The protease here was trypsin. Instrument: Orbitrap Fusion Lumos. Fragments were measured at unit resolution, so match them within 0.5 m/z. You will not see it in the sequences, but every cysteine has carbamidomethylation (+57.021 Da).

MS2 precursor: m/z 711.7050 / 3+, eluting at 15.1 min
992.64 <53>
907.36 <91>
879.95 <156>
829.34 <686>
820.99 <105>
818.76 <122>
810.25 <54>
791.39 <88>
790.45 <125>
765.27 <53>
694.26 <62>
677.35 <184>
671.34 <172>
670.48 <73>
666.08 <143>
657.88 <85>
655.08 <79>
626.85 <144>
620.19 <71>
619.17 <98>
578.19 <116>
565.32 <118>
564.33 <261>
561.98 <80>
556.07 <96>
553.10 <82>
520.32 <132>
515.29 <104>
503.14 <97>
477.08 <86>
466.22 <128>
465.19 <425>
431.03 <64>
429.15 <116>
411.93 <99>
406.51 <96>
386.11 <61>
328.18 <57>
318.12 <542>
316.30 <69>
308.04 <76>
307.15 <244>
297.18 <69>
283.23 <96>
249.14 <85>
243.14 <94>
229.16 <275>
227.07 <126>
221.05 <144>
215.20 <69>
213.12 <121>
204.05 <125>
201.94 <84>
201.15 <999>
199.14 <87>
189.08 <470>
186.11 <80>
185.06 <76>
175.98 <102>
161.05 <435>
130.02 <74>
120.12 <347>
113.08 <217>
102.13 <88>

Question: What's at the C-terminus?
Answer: K, that is, lysine.

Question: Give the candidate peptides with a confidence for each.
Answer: DIFTPNDERLLSIVNVCK [confident, 99%]

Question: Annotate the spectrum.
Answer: 201.15 -> a2, 829.34 -> y14^2, 120.12 -> imm F, 229.16 -> b2, 307.15 -> y2, 671.34 -> b6-NH3, 879.95 -> y15^2, 666.08 -> y11^2, 520.32 -> y4, 619.17 -> y5, 657.88 -> b11^2, 553.10 -> y14^3, 130.02 -> y1-NH3, 670.48 -> b6-H2O

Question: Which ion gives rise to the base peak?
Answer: Identity of m/z 201.15: a2 - the first 2 residues (DI), charge 1+, minus CO.

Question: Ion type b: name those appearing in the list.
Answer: b2 and b11.